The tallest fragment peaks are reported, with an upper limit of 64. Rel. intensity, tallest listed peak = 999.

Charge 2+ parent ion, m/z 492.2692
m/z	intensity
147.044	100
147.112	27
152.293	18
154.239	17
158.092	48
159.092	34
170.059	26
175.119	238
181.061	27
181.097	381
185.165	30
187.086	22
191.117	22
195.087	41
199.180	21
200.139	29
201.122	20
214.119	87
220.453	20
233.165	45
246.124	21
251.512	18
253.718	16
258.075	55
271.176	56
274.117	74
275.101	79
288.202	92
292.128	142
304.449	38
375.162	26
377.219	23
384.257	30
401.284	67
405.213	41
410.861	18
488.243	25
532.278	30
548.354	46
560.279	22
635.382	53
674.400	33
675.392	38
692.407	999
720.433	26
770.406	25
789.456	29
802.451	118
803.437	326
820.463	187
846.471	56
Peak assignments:
175.119: y1 +R
288.202: y2 +L
401.284: y3 +I
548.354: y4 +F
635.382: y5 +S
692.407: y6 +G
820.463: y7 +Q
292.128: b2 +YQ
158.092: y1-NH3
271.176: y2-NH3
384.257: y3-NH3
674.400: y6-H2O
802.451: y7-H2O
803.437: y7-NH3
274.117: b2-H2O
275.101: b2-NH3
405.213: int. GSFI
Possible sequences: {"YQGSFILR": "99%"}
Calculated monoisotopic mass: 982.5236 Da
Explained intensity: 65%
Source protein: Nondiscriminating glutamyl-tRNA synthetase EARS2, mitochondrial (EARS2, Q5JPH6)
Location: 67-74
Precursor neutral mass: 982.524 Da

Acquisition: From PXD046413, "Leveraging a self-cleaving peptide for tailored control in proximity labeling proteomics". Species of origin: Homo sapiens. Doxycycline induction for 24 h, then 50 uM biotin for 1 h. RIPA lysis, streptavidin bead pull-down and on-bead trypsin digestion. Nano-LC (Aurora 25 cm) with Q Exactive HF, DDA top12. Recorded for this sample: material: cells; extract: streptavidin pull-down of biotinylated proteins. The sample was digested using trypsin. Mass spectrometer: Q Exactive HF. The peak lists were processed by MaxQuant, which moves fragments of known charge to their 1+ m/z.